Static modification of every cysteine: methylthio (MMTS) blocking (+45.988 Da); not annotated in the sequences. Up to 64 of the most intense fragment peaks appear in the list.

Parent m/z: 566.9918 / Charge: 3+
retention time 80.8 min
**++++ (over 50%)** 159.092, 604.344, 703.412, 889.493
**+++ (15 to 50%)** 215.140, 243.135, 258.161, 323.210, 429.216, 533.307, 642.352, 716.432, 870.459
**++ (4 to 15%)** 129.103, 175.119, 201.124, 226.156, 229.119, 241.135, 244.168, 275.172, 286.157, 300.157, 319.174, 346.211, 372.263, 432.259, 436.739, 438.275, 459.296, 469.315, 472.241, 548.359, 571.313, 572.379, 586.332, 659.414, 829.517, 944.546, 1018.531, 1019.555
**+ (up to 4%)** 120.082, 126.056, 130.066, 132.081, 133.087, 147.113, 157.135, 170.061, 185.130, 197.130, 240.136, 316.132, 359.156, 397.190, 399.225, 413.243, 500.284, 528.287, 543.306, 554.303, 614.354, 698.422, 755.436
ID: DKDLVALDLGSLIAGAK
Chance of being right: 99%
Modifications: none
Theoretical neutral mass: 1697.9564 Da
Precursor error: -1.6 ppm
Bonds covered: 13 of 16
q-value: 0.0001
Protein: Heat shock protein 78, mitochondrial (HSP78, P33416)
Protein positions: 171-187
Measured neutral mass: 1697.954 Da
Residues the ladder does not order: D1-D3, G15-A16
Annotation: 129.103 y1-H2O, 147.113 y1, 201.124 y2-NH3, 275.172 y3, 286.157 b5++, 300.157 int ALD, 346.211 y4, 359.156 b3, 399.225 int DLVA, 413.243 int ALDL, 459.296 y5, 472.241 b4, 571.313 b5, 572.379 y6, 614.354 a6, 642.352 b6, 659.414 y7, 698.422 y8-H2O, 716.432 y8, 755.436 b7, 829.517 y9, 870.459 b8, 944.546 y10

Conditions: Organism of origin: Saccharomyces cerevisiae. Conditions of this sample: material: mitochondria; method: Orbitrap Exploris 480, DDA positive mode. The peptides result from digestion with trypsin.